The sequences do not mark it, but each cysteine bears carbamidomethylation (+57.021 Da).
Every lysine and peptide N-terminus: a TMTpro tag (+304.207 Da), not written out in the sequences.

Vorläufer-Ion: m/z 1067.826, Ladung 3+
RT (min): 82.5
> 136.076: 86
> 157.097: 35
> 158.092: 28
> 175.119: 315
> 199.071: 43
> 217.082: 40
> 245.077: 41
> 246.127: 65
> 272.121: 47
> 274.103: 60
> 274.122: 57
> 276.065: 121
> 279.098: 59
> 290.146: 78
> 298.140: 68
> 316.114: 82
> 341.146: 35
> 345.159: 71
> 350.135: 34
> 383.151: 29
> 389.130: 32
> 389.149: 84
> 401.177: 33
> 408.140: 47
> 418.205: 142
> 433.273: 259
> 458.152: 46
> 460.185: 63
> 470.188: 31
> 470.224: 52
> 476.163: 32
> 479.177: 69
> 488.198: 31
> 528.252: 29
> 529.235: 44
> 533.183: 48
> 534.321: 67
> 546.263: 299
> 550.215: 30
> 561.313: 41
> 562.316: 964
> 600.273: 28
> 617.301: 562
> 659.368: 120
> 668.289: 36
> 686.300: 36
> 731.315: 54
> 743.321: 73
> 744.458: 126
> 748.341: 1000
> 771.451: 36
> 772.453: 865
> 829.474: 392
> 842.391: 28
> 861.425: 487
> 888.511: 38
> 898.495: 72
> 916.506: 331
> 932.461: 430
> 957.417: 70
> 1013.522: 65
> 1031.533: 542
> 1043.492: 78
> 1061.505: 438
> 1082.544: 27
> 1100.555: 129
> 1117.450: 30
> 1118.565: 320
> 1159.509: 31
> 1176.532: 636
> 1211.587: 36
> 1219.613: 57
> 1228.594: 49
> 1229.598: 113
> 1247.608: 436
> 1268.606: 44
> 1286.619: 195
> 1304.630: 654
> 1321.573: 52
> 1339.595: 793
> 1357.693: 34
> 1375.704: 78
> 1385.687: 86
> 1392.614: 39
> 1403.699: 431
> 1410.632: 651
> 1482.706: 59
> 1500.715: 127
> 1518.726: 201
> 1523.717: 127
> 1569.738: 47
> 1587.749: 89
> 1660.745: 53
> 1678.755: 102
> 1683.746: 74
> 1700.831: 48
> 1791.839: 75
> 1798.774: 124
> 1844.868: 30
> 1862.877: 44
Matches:
* QEPLGSDSEGVN[Deamidated]CLAYDEAIMAQQDR 0.99
PTMs: deamidation on N12
Chemical formula: C126[13C]7H210N34[15N]2O51S2
Monoisotopic mass: 3200.4563 Da
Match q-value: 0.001
Measured neutral mass: 3200.456 Da
Labelled peaks: immonium Y 136.076, int(GV) 157.097, y1-NH3 158.092, y1 175.119, int(SE-H2O) 199.071, int(SE) 217.082, int(DE) 245.077, int(CL-CO) 246.127, int(SEG) 274.103, int(CL) 274.122, int(N[Deamidated]C) 276.065, int(YD) 279.098, y2 290.146, int(DEA) 316.114, int(CLA) 345.159, int(AYD) 350.135, int(DSEG) 389.130, int(N[Deamidated]CL) 389.149, y3-NH3 401.177, int(YDE) 408.140, y3 418.205, b1 433.273, int(N[Deamidated]CLA) 460.185, int(PLGSD) 470.224, int(AYDE) 479.177, y4-H2O 528.252, y4-NH3 529.235, a2 534.321, y4 546.263, b2 562.316, y5-NH3 600.273, y5 617.301, b3 659.368, y6-NH3 731.315, a4 744.458, y6 748.341, b4 772.453, b5 829.474, y7 861.425, a6 888.511, b6-H2O 898.495, b6 916.506, y8 932.461, b7-H2O 1013.522, b7 1031.533, y9-H2O 1043.492, y9 1061.505, b8-H2O 1100.555, b8 1118.565, y10-NH3 1159.509, y10 1176.532, a9 1219.613, b9-H2O 1229.598, b9 1247.608, b10-H2O 1286.619, b10 1304.630, y11-H2O 1321.573, y11 1339.595, a11 1375.704, b11-H2O 1385.687, y12-H2O 1392.614, b11 1403.699, y12 1410.632, b12-H2O 1500.715, b12 1518.726, y13 1523.717, b13-H2O 1660.745, b13 1678.755, y14 1683.746, b14 1791.839, y15 1798.774, b15-H2O 1844.868, b15 1862.877

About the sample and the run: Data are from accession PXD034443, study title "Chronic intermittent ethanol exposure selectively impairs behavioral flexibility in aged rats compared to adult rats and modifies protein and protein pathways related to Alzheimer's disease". The sample was sourced from Rattus norvegicus. Recorded for this sample: material: hippocampus; time: aged (70 weeks old at start); tmt mix: ethanol gavage and water gavage rats; fraction: 3. The digestion used trypsin. Instrument | Q Exactive HF.